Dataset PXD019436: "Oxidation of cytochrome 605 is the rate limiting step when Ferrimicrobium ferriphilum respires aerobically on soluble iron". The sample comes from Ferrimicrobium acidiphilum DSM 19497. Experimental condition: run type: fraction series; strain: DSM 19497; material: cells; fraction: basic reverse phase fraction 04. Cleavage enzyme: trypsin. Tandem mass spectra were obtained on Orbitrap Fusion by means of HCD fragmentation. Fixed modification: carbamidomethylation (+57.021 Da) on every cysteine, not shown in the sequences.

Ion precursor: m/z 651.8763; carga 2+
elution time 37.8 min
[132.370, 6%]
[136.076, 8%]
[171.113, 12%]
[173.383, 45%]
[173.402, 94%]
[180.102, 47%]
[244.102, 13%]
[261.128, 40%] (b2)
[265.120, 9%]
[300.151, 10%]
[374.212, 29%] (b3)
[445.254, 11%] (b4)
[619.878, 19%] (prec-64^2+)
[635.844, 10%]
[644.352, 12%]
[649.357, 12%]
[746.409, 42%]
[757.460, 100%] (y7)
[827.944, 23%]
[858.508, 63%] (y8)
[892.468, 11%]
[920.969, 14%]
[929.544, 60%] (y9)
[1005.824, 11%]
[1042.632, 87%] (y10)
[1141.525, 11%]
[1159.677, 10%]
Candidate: LM(ox)IATPASLLTR
Reliability: good
Competing matches: none found
Mass error: +0.3 ppm
Cleavages seen: 4 of 11
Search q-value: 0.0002
From protein: Large ribosomal subunit protein uL4 (rplD, A0A0D8FWT1)
Position in protein: 174-185
Species: Ferrimicrobium acidiphilum
Precursor neutral mass: 1301.738 Da
Cleavage: one end was not made by the enzyme